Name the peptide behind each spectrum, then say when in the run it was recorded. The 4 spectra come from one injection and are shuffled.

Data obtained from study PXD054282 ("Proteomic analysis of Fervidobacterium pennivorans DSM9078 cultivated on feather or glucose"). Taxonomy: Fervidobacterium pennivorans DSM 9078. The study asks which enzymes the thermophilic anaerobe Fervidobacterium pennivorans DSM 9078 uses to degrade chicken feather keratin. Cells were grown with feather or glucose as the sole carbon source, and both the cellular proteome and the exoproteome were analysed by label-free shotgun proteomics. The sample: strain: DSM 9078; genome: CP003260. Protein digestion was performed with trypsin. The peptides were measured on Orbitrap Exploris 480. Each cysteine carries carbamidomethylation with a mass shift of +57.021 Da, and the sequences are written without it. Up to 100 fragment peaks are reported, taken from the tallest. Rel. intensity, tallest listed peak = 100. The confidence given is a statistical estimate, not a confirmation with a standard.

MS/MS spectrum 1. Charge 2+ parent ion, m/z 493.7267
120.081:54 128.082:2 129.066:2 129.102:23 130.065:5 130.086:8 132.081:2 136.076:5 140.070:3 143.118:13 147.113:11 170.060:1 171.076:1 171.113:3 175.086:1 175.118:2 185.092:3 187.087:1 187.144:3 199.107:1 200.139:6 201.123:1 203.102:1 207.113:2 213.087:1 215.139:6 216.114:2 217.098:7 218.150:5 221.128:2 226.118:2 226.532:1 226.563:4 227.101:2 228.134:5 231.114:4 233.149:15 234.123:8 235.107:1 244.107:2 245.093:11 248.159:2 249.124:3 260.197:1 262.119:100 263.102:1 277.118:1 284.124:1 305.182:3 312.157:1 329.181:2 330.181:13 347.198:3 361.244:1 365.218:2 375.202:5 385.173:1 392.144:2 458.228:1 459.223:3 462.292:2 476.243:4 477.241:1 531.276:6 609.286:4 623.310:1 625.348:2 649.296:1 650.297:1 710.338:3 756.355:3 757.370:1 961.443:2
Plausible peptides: {"EFSFEEAK": 0.99}
Assignments: y1 147.11; y2 218.15; y3 347.20; y4 476.24; y5 623.31; y5(2+) 312.16; y6 710.34; b2 277.12; y1-H2O 129.10; y1-NH3 130.09; y2-H2O 200.14; y2-NH3 201.12; y3-H2O 329.18; y4-H2O 458.23; a2 249.12; imm. F 120.08
RT (min): 46.1

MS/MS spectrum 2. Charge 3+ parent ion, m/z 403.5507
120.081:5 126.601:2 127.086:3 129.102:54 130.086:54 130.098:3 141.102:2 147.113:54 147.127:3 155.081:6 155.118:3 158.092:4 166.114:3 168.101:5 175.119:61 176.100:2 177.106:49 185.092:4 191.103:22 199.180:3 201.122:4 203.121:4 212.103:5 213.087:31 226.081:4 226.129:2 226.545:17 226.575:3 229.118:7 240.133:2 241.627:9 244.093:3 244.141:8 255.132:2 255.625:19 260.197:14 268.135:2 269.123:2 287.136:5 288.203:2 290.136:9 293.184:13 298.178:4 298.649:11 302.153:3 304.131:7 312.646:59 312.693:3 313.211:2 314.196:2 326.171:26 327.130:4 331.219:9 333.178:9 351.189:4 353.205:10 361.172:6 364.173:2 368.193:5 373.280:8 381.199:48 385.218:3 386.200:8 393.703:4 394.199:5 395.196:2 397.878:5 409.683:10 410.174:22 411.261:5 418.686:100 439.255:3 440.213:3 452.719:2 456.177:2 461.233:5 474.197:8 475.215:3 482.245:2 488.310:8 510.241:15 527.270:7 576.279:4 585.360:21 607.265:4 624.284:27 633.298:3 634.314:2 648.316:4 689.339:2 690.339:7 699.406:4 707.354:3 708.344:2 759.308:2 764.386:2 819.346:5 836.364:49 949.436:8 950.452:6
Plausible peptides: {"RSHENPDIIK": 0.99}
Assignments: y1 147.11; y2 260.20; y3 373.28; y4 488.31; y5 585.36; y5(2+) 293.18; y6 699.41; b2 244.14; b3 381.20; b3(2+) 191.10; b4 510.24; b4(2+) 255.63; b5 624.28; b5(2+) 312.65; b6(2+) 361.17; b7 836.36; b7(2+) 418.69; y1-H2O 129.10; y1-NH3 130.09; b2-H2O 226.13; b3-NH3 364.17; b5-NH3(2+) 304.13; b7-H2O(2+) 409.68; b7-NH3(2+) 410.17; a3 353.21; a4 482.25; p-NH3(3+) 397.88; internal PD-CO 185.09; internal DI-CO 201.12; internal NP 212.10; internal PD 213.09; internal EN-H2O 226.08; internal DI 229.12; internal EN 244.09; internal PDI 326.17; internal NPD 327.13; internal PDII 439.26; internal NPDI 440.21
RT (min): 16.6

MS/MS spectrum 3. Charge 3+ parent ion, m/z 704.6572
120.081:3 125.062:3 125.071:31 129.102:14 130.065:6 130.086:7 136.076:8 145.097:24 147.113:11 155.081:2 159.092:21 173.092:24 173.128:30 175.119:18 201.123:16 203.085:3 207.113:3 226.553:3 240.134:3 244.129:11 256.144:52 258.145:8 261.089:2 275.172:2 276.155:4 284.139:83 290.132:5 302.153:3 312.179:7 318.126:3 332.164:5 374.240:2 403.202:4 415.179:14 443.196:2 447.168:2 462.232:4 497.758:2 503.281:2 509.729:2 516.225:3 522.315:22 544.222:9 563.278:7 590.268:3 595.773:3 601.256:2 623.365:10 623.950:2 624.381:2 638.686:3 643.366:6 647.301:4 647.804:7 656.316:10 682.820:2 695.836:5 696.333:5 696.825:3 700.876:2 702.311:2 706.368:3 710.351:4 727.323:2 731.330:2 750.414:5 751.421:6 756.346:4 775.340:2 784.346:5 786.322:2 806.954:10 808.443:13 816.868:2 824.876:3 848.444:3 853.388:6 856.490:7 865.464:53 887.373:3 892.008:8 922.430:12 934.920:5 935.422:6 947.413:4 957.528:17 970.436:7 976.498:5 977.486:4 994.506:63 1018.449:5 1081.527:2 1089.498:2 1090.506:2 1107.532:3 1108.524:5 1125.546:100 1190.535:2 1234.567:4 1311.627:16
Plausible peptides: {"TAAYGHFGRNDPDFTWEK": 0.99}
Assignments: y1 147.11; y2 276.16; y3 462.23; y4 563.28; y5 710.35; y7 922.43; y11(2+) 682.82; y12(2+) 756.35; y13(2+) 824.88; y14(2+) 853.39; y15(2+) 934.92; y16(2+) 970.44; b2 173.09; b3 244.13; b11 1190.54; b11(2+) 595.77; b14(2+) 775.34; y1-H2O 129.10; y1-NH3 130.09; y2-H2O 258.15; b2-H2O 155.08; b15-H2O(2+) 816.87; a2 145.10; imm. F 120.08; imm. Y 136.08; imm. W 159.09; y15(2+) isotope 935.42
Another precursor seems to contribute: TVMAVLVDKREQAAVEVQK, charge 3, m/z 705.39; its peaks: b2 201.12; y2 275.17; b3 332.16; y3 374.24; b4 403.20; y4 503.28
RT (min): 49.4

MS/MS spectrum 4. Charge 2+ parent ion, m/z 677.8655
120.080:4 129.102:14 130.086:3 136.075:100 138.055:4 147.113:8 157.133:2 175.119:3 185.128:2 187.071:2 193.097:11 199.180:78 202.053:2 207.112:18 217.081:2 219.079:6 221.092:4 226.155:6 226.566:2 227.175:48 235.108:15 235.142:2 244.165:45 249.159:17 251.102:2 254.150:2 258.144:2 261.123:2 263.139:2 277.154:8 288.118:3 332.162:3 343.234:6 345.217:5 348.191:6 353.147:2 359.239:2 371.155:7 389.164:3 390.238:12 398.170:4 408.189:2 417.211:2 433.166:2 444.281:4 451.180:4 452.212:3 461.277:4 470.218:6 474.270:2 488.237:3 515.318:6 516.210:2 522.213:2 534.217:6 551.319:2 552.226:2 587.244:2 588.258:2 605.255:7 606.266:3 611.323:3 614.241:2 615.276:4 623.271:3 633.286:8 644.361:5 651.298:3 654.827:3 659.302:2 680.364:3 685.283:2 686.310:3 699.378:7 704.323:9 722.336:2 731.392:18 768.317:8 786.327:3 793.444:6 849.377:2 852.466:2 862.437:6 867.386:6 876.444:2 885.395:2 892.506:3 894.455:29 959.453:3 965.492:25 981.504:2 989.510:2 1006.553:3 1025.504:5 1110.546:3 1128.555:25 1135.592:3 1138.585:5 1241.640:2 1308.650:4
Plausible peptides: {"LLYAYSEATVPK": 0.99}
Assignments: y1 147.11; y2 244.17; y3 343.23; y4 444.28; y5 515.32; y6 644.36; y7 731.39; y8 894.46; y9 965.49; y10 1128.56; y11 1241.64; b2 227.18; b3 390.24; b4 461.28; y1-H2O 129.10; y1-NH3 130.09; y2-H2O 226.16; y8-H2O 876.44; y10-H2O 1110.55; a2 199.18; internal YA-CO 207.11; internal SE 217.08; internal YA 235.11; internal LY-CO 249.16; internal YS 251.10; internal LY 277.15; internal SEA 288.12; internal LYA 348.19; internal SEAT 389.16; internal YAY 398.17; internal AYSE 451.18; imm. Y 136.08
Another precursor seems to contribute: AM[Oxidation]LYYPQELGR, charge 2, m/z 678.83; its peaks: y1 175.12; b2 219.08; b3 332.16; y4 474.27; y6 699.38; y7 862.44; y8 1025.50; y9 1138.59
RT (min): 57.0